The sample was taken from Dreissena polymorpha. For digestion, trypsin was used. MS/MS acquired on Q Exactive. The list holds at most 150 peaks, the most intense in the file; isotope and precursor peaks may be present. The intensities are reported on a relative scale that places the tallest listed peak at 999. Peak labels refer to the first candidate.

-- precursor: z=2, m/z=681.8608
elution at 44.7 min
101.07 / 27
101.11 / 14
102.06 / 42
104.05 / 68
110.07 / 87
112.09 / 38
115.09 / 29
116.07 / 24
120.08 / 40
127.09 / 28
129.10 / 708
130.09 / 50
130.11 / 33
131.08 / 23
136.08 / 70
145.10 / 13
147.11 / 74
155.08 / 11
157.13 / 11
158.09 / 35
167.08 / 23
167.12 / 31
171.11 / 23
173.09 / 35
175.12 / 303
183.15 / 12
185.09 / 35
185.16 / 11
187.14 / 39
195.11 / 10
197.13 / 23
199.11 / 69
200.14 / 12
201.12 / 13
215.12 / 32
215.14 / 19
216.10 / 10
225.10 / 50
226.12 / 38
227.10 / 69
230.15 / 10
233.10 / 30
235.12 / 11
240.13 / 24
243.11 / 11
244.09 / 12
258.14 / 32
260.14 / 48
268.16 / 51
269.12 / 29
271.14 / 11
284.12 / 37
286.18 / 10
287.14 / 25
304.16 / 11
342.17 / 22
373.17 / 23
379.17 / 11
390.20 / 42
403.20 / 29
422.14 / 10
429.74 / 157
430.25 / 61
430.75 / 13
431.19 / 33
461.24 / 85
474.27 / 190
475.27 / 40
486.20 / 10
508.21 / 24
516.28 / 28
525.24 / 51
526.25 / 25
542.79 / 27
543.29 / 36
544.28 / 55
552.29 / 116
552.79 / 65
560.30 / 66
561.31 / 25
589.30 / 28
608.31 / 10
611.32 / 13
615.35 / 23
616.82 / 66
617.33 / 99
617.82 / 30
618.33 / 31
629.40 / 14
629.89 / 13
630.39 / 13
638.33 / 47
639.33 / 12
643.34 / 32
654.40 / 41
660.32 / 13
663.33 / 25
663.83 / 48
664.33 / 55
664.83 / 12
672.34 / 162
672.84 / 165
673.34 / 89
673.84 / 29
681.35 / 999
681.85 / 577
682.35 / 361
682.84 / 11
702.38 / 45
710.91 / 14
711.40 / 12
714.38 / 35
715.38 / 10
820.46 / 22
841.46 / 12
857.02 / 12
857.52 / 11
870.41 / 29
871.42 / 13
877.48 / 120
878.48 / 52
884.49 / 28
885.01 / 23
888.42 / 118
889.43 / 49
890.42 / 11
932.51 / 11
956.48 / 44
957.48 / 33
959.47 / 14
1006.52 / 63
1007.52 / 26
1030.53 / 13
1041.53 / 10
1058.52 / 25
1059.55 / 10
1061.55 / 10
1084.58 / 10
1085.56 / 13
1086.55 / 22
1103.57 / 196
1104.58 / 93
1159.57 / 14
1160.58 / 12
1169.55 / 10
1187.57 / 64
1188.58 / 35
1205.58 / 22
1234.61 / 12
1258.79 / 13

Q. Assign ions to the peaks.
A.
ion	m/z
a1	101.11
E immonium	102.06
M immonium	104.05
F immonium	120.08
y1-H2O	129.10
y1-NH3	130.09
y1-H2O isotope	130.11
y1	147.11
b2-NH3	243.11
y2-H2O	258.14
b2	260.14
internal PEG	284.12
y3-NH3	373.17
y3	390.20
internal PEGF	431.19
y4	461.24
internal PEGFL	544.28
y10++	552.29
y10++ isotope	552.79
y5	560.30
y5 isotope	561.31
internal PEGFLV	643.34
y7	820.46
y8	877.48
y8 isotope	878.48
b9-NH3	956.48
b9-NH3 isotope	957.48
y9	1006.52
y10-H2O	1085.56
y10-NH3	1086.55
y10	1103.57
y10 isotope	1104.58
y11	1234.61

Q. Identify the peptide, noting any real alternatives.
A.
* KMPEGFLVANEK (high)

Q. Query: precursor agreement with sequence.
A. The computed m/z is 681.8579; the error is therefore +4.2 ppm.